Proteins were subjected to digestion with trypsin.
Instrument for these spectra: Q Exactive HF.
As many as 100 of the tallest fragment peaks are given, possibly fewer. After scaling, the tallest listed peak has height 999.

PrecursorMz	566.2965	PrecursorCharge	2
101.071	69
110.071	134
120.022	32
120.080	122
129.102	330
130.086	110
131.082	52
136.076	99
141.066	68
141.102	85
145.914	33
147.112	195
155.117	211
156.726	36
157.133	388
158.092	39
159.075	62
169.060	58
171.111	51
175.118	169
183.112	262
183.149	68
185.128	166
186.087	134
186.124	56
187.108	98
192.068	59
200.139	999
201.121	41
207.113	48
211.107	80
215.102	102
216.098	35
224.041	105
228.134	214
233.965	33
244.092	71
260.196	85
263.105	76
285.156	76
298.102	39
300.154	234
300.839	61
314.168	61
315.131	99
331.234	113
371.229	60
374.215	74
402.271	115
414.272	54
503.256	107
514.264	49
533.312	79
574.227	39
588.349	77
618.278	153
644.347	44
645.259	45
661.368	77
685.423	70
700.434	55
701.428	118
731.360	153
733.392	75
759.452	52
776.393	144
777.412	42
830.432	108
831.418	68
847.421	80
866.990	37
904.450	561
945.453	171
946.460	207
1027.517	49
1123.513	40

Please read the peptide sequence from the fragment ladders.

For the precursor at m/z 566.2965 in charge state 2+, the neutral mass is 1130.578 Da.

y-ion series, C-terminus onward, starting at 19.018 (water plus a proton):
y1 147.112: +128.094 = K
y2 260.196: +113.084 = L/I
y3 331.234: +71.038 = A
y4 402.271: +71.037 = A
y5 533.312: +131.041 = M
y6 661.368: +128.056 = Q
y7 776.393: +115.025 = D
y8 847.421: +71.028 = A
y9 904.450: +57.029 = G
From the final y ion to the full peptide (MH+): 227.14 = a gap, perhaps A + R, or L/I + N, or Q + V

b series, read from the N-terminus, beginning at a proton (1.007):
b2 228.134: +227.127 = a gap, perhaps A + R, or L/I + N, or Q + V
b3 285.156: +57.022 = G

Result: {227.127}GADQMAALK, incomplete where a mass is shown. Leu and Ile weigh the same, so both are written L.

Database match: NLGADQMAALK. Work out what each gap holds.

227.127 = NL (calculated 227.127)
Calculated mass 1130.575 Da; observed 1130.578 Da.

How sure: 99%
Peak identities: {"Q immonium": 101.071, "y1-18": 129.102, "y1-17": 130.086, "y1": 147.112, "a2": 200.139, "b2-17": 211.107, "b2": 228.134, "internal GAD": 244.092, "y2": 260.196, "b3": 285.156, "internal ADQ": 315.131, "y3": 331.234, "y4": 402.271, "y5": 533.312, "y6-17": 644.347, "y6": 661.368, "y7": 776.393, "y8": 847.421, "y9": 904.450}